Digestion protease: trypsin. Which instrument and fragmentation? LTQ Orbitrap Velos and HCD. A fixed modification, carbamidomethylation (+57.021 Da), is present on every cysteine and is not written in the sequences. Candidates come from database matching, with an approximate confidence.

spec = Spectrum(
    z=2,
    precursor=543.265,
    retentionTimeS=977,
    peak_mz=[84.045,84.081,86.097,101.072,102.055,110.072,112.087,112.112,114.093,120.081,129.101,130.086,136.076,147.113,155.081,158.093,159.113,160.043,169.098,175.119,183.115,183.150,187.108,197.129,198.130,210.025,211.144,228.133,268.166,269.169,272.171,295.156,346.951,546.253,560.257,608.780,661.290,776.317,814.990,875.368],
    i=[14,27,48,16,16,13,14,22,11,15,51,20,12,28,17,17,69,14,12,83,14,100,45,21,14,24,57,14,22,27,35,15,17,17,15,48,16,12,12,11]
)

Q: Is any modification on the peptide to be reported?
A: None.

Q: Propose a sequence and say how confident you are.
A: PLVDDQNER
Match confidence: 99%

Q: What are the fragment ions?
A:
84.045,Imm-E-H2O
86.097,Imm-L/I
101.072,Imm-Q
102.055,Imm-E
112.087,Imm-R-NH3
158.093,y1-NH3
175.119,y1
183.150,a2
211.144,b2
661.290,y5
776.317,y6

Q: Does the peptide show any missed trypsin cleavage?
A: None were missed.

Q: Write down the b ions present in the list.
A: b2.